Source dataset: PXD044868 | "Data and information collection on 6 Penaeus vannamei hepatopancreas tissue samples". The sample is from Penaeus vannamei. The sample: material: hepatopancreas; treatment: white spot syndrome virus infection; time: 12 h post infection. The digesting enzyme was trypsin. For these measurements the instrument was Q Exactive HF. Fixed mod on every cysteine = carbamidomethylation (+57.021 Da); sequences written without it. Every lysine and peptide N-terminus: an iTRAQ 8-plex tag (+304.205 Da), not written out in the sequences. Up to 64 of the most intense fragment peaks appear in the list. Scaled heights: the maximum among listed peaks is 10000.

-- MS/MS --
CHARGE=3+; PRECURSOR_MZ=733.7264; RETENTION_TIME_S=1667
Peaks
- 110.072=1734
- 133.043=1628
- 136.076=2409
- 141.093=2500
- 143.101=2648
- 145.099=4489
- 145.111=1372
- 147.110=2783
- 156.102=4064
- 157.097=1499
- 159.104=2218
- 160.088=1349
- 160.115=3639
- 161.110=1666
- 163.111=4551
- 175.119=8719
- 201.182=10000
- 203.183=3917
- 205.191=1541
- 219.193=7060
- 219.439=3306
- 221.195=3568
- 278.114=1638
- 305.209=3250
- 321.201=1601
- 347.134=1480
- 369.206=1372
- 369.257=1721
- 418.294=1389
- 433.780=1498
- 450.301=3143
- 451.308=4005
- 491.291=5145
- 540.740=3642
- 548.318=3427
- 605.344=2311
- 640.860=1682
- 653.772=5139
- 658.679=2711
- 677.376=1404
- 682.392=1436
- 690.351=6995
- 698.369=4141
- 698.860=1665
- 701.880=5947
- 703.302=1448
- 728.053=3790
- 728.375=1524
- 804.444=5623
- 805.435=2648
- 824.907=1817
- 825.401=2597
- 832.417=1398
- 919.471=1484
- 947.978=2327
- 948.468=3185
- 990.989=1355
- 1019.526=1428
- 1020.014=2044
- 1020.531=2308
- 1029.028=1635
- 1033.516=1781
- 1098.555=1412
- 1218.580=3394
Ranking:
#1 KEDNANDAQSVIMR (99%)
Modifications: only the fixed ones
Calculated monoisotopic mass: 2198.1575 Da
Share of listed intensity explained: 25%
Bonds covered: 9 of 13
Observed mass: 2198.157 Da
Specificity: one end was not made by the enzyme
Residues the ladder does not order: A8-Q9, S10-M13
Fragment matches:
y1+: 175.12
b1++: 369.26
b2++: 433.78
b3++: 491.29
b4++: 548.32
y5+: 605.34
b6++: 640.86
b7++: 698.37
p-NH3+++: 728.05
y7+: 804.44
b10-H2O++: 832.42
y8+: 919.47
y9+: 1033.52
y11+: 1218.58